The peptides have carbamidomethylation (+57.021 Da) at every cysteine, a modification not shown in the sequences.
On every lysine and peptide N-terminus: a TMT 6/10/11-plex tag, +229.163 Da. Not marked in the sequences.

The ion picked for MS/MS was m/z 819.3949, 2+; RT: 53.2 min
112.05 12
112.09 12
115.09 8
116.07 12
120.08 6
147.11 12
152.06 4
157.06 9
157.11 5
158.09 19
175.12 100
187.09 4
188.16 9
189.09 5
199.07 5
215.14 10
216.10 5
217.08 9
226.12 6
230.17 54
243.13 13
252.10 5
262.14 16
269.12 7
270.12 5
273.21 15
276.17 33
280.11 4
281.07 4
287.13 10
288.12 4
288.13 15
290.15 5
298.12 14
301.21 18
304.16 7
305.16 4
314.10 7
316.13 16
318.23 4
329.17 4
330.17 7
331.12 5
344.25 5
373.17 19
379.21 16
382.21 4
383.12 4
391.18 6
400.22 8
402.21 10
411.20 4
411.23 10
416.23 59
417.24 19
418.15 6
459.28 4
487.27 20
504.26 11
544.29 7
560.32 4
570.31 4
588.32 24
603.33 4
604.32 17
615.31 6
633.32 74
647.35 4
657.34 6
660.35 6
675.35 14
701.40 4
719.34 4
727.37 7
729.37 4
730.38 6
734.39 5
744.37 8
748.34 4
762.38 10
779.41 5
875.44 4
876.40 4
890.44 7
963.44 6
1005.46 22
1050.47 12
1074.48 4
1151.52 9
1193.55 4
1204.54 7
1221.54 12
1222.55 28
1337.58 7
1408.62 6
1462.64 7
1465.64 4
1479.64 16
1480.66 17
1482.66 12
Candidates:
  ADATSSQDSELER	very strong, 99%
Modified residues: only the fixed ones
Elemental formula: C62[13C]4H109N18[15N]O29
Calculated mass: 1636.7743 Da
Precursor error: +0.6 ppm
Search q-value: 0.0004
From protein: Protein phosphatase EYA3 (EYA3, Q99504)
Location: 292-304
Order taken from the database: S9-E10
Annotated peaks:
R-NH3 immonium 112.09
y(1)-H2O 157.11
y(1)-NH3 158.09
y(1) 175.12
internal-TS 189.09
internal-SE-H2O 199.07
internal-EL-CO 215.14
internal-SQ 216.10
internal-SE 217.08
intact tag 230.17
internal-EL 243.13
a(1) 273.21
y(2)-NH3 287.13
internal-DAT 288.12
b(1) 301.21
y(2) 304.16
internal-SEL 330.17
internal-SQD 331.12
y(3)-NH3 400.22
b(2) 416.23
y(3) 417.24
internal-SSQD 418.15
a(3) 459.28
b(3) 487.27
a(4) 560.32
b(4)-H2O 570.31
b(4) 588.32
y(5)-H2O 615.31
y(5) 633.32
a(5) 647.35
b(5)-H2O 657.34
b(5) 675.35
a(6) 734.39
b(6)-H2O 744.37
y(6) 748.34
b(6) 762.38
y(7) 876.40
b(7) 890.44
y(8) 963.44
b(8) 1005.46
y(9) 1050.47
b(9)-H2O 1074.48
y(10) 1151.52
a(10) 1193.55
b(10) 1221.54
y(11) 1222.55
y(12) 1337.58

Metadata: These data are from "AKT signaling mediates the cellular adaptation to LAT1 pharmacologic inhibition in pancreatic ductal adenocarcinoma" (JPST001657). Sampled organism(s): Homo sapiens. Sample details: strain: MIA PaCa-2; material: cells. For digestion, trypsin was used. Measurements were performed with Q Exactive as the instrument.